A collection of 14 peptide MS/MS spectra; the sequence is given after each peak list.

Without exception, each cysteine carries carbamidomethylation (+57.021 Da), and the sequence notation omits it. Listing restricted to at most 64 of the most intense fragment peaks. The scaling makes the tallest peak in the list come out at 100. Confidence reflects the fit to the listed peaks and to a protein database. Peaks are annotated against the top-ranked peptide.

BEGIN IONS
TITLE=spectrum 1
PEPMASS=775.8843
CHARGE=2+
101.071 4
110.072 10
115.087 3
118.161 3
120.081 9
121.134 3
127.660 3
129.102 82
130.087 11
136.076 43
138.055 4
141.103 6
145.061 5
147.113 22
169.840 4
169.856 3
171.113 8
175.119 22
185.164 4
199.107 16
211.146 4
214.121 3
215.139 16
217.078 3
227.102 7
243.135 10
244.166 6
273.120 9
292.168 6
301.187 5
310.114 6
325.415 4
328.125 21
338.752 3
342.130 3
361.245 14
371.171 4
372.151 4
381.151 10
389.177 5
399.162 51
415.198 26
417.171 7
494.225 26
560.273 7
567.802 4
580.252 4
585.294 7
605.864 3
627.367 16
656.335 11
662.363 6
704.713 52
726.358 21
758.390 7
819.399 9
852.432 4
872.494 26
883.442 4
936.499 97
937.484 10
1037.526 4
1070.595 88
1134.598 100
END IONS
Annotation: y1 at 175.119, y6 at 726.358, y8 at 936.499, y10 at 1134.598, y10(2+) at 567.802, b2 at 145.061, b6 at 417.171, y6-CH4SO at 662.363, y8-CH4SO at 872.494, y10-CH4SO at 1070.595, b5-H2O at 328.125, b6-H2O at 399.162, a6 at 389.177, int SGGA at 273.120, int PIGM(+15.99) at 415.198, Imm-Y at 136.076
Assignment: SGSGGAPTPIGM(+15.99)YALR
ID confidence: fairly confident, 90%
Chemical formula: C66H107N19O22S
Intensity explained: 53%
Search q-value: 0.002
Observed mass: 1549.754 Da

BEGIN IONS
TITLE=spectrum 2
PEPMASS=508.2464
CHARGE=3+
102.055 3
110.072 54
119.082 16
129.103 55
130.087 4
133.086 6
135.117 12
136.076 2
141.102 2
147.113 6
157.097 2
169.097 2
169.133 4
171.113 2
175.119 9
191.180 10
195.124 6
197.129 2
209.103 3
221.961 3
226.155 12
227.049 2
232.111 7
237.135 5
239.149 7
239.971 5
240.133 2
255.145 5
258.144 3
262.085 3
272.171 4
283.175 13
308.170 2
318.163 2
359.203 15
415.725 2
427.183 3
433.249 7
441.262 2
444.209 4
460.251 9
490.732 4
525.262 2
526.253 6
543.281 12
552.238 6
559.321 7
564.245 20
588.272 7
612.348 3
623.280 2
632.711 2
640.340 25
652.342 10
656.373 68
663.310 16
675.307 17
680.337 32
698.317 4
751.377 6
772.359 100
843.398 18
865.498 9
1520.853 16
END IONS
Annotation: y1 at 175.119, y2 at 272.171, y3 at 359.203, y5 at 588.272, y6 at 675.307, y7 at 772.359, y8 at 843.398, y9(2+) at 490.732, b4 at 444.209, b5 at 543.281, b6 at 680.337, b7 at 751.377, b10(2+) at 525.262, y2-NH3 at 255.145, b4-NH3 at 427.183, b5-NH3 at 526.253, b6-NH3 at 663.310, a6 at 652.342, int AP-CO at 141.102, int AP at 169.097, int HA at 209.103, int VH at 237.135, int VHA at 308.170, Imm-E at 102.055, Imm-H at 110.072
Assignment: KAEDVHAPSNDSPR
ID confidence: confident, 98%
Chemical formula: C62H99N21O24
Intensity explained: 48%
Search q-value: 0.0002
Observed mass: 1521.717 Da

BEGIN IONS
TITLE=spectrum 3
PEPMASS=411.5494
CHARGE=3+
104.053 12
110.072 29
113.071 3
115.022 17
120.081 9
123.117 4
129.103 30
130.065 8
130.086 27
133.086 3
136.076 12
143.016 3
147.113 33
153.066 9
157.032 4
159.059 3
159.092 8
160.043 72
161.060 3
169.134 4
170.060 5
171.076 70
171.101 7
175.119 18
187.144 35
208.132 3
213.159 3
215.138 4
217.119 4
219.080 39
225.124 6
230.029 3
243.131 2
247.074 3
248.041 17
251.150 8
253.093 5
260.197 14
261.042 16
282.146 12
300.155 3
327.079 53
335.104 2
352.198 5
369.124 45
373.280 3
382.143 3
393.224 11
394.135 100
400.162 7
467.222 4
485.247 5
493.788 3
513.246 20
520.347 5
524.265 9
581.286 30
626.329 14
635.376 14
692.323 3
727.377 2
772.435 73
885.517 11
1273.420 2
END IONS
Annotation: y1 at 147.113, y2 at 260.197, y3 at 373.280, y3(2+) at 187.144, y4 at 520.347, y5 at 635.376, y6 at 772.435, y7 at 885.517, y8(2+) at 493.788, b2 at 247.074, y1-H2O at 129.103, y1-NH3 at 130.086, a2 at 219.080, int TLH at 352.198, int HDF at 400.162, int TLHD at 467.222, int LHDF at 513.246, Imm-M at 104.053, Imm-H at 110.072, Imm-F at 120.081
Assignment: DMTLHDFLLK
ID confidence: confident, 99%
Chemical formula: C56H89N13O16S
Intensity explained: 38%
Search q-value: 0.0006
Observed mass: 1231.626 Da

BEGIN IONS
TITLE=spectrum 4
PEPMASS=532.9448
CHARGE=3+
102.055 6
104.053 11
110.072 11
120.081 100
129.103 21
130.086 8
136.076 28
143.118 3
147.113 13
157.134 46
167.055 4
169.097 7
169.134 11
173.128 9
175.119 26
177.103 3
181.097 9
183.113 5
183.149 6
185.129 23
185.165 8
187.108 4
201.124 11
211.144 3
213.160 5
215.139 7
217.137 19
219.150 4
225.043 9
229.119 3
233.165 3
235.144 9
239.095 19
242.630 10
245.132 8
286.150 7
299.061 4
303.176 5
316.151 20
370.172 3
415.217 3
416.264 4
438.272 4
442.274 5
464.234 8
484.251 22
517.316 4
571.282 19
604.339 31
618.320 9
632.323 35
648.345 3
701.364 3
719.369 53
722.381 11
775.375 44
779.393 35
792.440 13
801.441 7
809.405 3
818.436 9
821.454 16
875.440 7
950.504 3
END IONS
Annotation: y1 at 175.119, y2 at 303.176, y3 at 416.264, y4 at 517.316, y5 at 604.339, y6 at 719.369, y7 at 818.436, b4 at 464.234, b6 at 632.323, b7 at 779.393, y2-NH3 at 286.150, y6-H2O at 701.364, b2-NH3 at 169.097, Imm-M at 104.053, Imm-F at 120.081
Assignment: KGFMPAFVDSTLQR
ID confidence: confident, 99%
Chemical formula: C72H113N19O20S
Intensity explained: 39%
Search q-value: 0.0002
Observed mass: 1595.813 Da

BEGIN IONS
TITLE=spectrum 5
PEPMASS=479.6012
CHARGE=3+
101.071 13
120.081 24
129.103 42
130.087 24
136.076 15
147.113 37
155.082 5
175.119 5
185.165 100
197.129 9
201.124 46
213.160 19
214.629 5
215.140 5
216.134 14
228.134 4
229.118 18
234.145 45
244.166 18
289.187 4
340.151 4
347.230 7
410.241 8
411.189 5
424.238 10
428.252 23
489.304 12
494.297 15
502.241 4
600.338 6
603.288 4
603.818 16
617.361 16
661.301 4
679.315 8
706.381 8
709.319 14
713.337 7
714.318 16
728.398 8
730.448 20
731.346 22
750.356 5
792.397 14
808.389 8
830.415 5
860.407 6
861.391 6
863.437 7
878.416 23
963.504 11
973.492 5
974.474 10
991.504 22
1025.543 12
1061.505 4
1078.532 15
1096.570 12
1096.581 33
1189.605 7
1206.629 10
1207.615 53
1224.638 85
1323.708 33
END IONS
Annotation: y1 at 147.113, y2 at 234.145, y3 at 347.230, y4 at 494.297, y6 at 706.381, y8 at 1025.543, y9 at 1096.581, y10 at 1224.638, y11 at 1323.708, b2 at 213.160, y1-H2O at 129.103, y1-NH3 at 130.087, y2-H2O at 216.134, y10-H2O at 1206.629, y10-NH3 at 1207.615, y10-H2O(2+) at 603.818, a2 at 185.165, int LS at 201.124, int VQ at 228.134, Imm-Q at 101.071, Imm-F at 120.081, Imm-Y at 136.076
Assignment: LVQAYRPDFLSK
ID confidence: confident, 99%
Chemical formula: C67H105N17O18
Intensity explained: 61%
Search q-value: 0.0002
Observed mass: 1435.782 Da

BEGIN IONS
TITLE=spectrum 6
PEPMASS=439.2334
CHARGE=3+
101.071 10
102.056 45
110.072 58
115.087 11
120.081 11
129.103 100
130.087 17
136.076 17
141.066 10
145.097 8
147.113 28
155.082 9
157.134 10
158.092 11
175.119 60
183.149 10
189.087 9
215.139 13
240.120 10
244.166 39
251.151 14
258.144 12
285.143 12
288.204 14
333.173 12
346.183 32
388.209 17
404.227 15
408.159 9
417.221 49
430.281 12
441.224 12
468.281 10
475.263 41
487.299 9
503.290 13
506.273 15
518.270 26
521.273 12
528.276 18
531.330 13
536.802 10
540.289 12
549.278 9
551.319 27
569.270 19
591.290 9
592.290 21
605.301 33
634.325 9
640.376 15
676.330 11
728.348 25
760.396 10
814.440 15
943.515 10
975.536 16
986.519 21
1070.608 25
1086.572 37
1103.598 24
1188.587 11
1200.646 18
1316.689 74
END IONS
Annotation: y1 at 175.119, y3 at 404.227, y4 at 475.263, y7 at 760.396, b2 at 251.151, b3 at 388.209, b7 at 728.348, y1-NH3 at 158.092, Imm-Q at 101.071, Imm-H at 110.072
Assignment: LHHPADGLATQR
ID confidence: confident, 98%
Chemical formula: C56H90N20O17
Intensity explained: 20%
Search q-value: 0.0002
Observed mass: 1314.678 Da

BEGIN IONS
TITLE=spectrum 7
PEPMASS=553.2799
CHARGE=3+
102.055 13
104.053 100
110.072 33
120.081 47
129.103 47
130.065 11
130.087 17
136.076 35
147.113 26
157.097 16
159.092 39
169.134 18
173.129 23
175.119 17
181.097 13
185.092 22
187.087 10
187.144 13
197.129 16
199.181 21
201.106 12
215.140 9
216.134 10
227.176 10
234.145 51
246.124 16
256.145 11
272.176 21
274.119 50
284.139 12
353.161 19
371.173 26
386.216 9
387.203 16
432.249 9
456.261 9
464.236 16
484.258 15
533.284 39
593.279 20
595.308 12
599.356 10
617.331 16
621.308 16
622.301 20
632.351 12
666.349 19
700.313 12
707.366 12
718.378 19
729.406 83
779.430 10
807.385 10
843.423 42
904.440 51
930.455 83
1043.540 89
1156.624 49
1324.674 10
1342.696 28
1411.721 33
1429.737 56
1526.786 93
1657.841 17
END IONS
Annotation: y1 at 147.113, y2 at 234.145, y4 at 464.236, y5 at 593.279, y7 at 843.423, y8 at 930.455, y9 at 1043.540, y10 at 1156.624, y11 at 1342.696, y12 at 1429.737, y13 at 1526.786, b9(2+) at 533.284, y1-H2O at 129.103, y1-NH3 at 130.087, y2-H2O at 216.134, y12-H2O at 1411.721, a2 at 201.106, int PS-CO at 157.097, int PS at 185.092, int IL-CO at 199.181, int IL at 227.176, int SW-CO at 246.124, int SW at 274.119, int PSW-H2O at 353.161, int PSW at 371.173, int SWI at 387.203, int PSWI at 484.258, Imm-E at 102.055, Imm-M at 104.053, Imm-H at 110.072, Imm-W at 159.092
Assignment: MPSWILSHLETESK
ID confidence: confident, 99%
Chemical formula: C74H116N18O23S
Intensity explained: 64%
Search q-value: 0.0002
Observed mass: 1656.818 Da

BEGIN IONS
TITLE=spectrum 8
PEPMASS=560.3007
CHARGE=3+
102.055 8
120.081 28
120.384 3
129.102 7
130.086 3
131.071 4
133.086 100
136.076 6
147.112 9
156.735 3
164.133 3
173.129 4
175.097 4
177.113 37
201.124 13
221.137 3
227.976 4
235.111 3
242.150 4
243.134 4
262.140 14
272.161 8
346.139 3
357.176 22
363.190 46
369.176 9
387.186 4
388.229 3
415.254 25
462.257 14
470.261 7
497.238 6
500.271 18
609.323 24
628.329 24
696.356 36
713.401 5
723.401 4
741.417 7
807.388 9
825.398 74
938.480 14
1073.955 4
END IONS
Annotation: y1 at 147.112, y2 at 262.140, y3 at 363.190, y4 at 462.257, y5 at 609.323, y6 at 696.356, y7 at 825.398, y8 at 938.480, b2 at 242.150, b3 at 357.176, b4 at 470.261, b6 at 628.329, b7 at 741.417, y1-H2O at 129.102, y1-NH3 at 130.086, y7-H2O at 807.388, b7-H2O at 723.401, int IS-CO at 173.129, int IS at 201.124, int IE at 243.134, int ISA at 272.161, int DISA at 387.186, Imm-E at 102.055, Imm-F at 120.081
Assignment: LQDISALIESFVTDK
ID confidence: confident, 99%
Chemical formula: C75H123N17O26
Intensity explained: 62%
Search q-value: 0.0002
Observed mass: 1677.880 Da

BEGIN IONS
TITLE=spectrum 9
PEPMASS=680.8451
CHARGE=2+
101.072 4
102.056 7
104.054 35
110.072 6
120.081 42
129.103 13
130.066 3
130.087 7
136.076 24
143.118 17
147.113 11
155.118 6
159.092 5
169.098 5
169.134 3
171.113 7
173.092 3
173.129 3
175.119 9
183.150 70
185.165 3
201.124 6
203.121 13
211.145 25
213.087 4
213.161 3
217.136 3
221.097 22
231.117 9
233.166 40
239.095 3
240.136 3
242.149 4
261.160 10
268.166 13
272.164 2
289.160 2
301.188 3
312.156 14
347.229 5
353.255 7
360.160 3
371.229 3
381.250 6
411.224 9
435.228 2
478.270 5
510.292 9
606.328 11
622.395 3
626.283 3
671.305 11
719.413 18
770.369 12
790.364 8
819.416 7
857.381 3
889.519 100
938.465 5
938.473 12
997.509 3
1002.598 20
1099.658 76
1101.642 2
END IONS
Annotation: y2 at 221.097, b2 at 231.117, b3 at 360.160, b6 at 671.305, b7 at 770.369, b9-H2O at 938.465, a2 at 203.121, Imm-E at 102.056, Imm-M at 104.054
Assignment: VMEPDVVVSALMA
ID confidence: fairly confident, 90%
Chemical formula: C59H101N13O19S2
Intensity explained: 15%
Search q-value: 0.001
Observed mass: 1359.676 Da

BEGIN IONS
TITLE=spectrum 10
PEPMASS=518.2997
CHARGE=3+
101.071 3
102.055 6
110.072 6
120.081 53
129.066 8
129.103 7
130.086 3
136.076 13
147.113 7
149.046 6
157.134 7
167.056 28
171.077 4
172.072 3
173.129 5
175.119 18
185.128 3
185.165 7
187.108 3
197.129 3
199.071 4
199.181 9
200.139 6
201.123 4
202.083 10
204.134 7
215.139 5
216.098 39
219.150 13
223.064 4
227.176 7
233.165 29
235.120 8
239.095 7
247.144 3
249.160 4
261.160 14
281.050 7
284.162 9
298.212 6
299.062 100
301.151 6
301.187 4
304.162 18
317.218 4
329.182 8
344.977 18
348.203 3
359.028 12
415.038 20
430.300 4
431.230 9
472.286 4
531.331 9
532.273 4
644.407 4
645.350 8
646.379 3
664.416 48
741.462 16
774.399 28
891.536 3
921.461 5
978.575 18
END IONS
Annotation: y1 at 147.113, y2 at 204.134, y3 at 317.218, y4 at 430.300, y6 at 664.416, y8 at 891.536, y9 at 978.575, b2 at 216.098, b3 at 329.182, y1-H2O at 129.103, y1-NH3 at 130.086, y2-NH3 at 187.108, b2-NH3 at 199.071, a3 at 301.187, int VSN at 301.151, int IPH at 348.203, Imm-H at 110.072, Imm-F at 120.081
Assignment: TNLFVSNIPHLLGK
ID confidence: confident, 99%
Chemical formula: C72H117N19O19
Intensity explained: 30%
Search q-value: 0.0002
Observed mass: 1551.877 Da

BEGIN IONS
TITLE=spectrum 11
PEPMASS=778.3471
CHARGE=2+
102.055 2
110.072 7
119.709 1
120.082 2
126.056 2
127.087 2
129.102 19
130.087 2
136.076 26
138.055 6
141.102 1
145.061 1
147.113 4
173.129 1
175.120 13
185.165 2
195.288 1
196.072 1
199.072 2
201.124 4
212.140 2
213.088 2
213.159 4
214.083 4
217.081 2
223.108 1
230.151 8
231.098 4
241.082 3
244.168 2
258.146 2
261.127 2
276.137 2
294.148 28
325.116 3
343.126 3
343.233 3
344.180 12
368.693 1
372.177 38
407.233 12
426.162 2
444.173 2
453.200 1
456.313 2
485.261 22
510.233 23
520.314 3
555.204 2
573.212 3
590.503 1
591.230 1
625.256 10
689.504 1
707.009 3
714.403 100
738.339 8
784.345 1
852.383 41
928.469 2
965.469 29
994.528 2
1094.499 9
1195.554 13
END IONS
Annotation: y1 at 175.120, y4 at 510.233, y5 at 625.256, y6 at 738.339, y7 at 852.383, y8 at 965.469, y9 at 1094.499, y10 at 1195.554, b2 at 145.061, b6 at 591.230, b3-H2O at 214.083, b4-H2O at 343.126, b5-H2O at 444.173, b6-H2O at 573.212, int TEI at 344.180, Imm-E at 102.055, Imm-Y at 136.076
Assignment: GSSETEINLDGYDR
ID confidence: confident, 99%
Chemical formula: C63H98N18O28
Intensity explained: 39%
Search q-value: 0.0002
Observed mass: 1554.680 Da

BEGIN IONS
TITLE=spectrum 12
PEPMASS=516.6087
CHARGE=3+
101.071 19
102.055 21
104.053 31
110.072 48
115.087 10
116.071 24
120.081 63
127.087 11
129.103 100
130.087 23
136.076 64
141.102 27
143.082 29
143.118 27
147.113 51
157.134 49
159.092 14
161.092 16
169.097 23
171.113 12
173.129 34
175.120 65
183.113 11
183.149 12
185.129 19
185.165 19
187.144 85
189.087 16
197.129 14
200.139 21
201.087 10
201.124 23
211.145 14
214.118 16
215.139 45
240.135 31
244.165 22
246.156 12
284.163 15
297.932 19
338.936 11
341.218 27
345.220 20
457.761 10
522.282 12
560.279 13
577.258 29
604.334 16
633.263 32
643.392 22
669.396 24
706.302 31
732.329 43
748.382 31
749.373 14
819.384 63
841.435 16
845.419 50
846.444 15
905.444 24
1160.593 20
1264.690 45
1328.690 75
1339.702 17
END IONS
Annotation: y1 at 147.113, y6 at 604.334, y8 at 748.382, b2 at 200.139, b7 at 669.396, y1-H2O at 129.103, y1-NH3 at 130.087, y2-NH3 at 201.124, b2-NH3 at 183.113, Imm-E at 102.055, Imm-M at 104.053
Assignment: KADIGIAMGSGTEVAK
ID confidence: fairly confident, 90%
Chemical formula: C65H114N18O23S
Intensity explained: 19%
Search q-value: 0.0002
Observed mass: 1546.804 Da

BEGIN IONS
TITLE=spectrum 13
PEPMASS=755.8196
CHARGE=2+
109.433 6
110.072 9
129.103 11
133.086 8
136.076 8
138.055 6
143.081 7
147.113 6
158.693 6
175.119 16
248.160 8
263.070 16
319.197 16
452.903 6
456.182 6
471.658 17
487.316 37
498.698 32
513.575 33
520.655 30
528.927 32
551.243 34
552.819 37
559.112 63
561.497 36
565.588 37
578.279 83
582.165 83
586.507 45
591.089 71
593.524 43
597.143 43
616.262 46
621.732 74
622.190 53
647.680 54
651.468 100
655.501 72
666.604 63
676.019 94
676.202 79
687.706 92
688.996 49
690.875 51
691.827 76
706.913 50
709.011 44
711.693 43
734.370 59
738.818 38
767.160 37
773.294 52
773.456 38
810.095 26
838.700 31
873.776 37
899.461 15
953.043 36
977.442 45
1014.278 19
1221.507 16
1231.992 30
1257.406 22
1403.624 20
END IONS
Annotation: y1 at 147.113, y2 at 248.160, y3 at 319.197, y6 at 578.279, y8 at 734.370, y10 at 977.442, y12 at 1221.507, b2 at 143.081, y1-H2O at 129.103
Assignment: AAM(+15.99)DENEGVGSDATK
ID confidence: fairly confident, 90%
Chemical formula: C58H95N17O28S
Intensity explained: 10%
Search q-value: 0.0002
Observed mass: 1509.625 Da

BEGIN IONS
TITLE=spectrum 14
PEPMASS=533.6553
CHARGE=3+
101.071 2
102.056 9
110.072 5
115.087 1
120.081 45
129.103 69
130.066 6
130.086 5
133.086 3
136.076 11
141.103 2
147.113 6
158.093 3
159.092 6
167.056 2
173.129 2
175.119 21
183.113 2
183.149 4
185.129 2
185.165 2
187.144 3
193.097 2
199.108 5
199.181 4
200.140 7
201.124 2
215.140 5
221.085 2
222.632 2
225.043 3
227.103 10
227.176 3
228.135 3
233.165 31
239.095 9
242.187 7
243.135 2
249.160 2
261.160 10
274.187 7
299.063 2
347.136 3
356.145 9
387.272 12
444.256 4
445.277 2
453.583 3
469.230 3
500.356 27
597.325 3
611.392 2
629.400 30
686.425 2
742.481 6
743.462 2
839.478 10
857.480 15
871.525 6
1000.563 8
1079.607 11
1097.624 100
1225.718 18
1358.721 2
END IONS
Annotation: y1 at 175.119, y2 at 274.187, y3 at 387.272, y4 at 500.356, y5 at 629.400, y6 at 742.481, y7 at 871.525, y8 at 1000.563, y9 at 1097.624, y10 at 1225.718, b2 at 261.160, b7 at 857.480, y1-NH3 at 158.093, y5-H2O at 611.392, y9-H2O at 1079.607, a2 at 233.165, int PE-CO at 199.108, int LL-CO at 199.181, int EI-CO at 215.140, int PE at 227.103, int LL at 227.176, int LK at 242.187, int EI at 243.135, int PEE at 356.145, int PEEI at 469.230, Imm-E at 102.056, Imm-F at 120.081
Assignment: IFLKPEEIELLVR
ID confidence: confident, 99%
Chemical formula: C76H127N17O20
Intensity explained: 68%
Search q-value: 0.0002
Observed mass: 1597.944 Da

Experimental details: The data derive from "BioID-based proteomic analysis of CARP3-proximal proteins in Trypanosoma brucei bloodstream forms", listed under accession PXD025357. Sample from Trypanosoma brucei. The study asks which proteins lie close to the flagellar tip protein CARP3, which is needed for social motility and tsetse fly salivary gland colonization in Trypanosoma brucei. The digesting enzyme was trypsin. Mass spectrometer: Q Exactive. Multiply charged fragments may be listed at their singly charged m/z, since the data were charge-deconvoluted.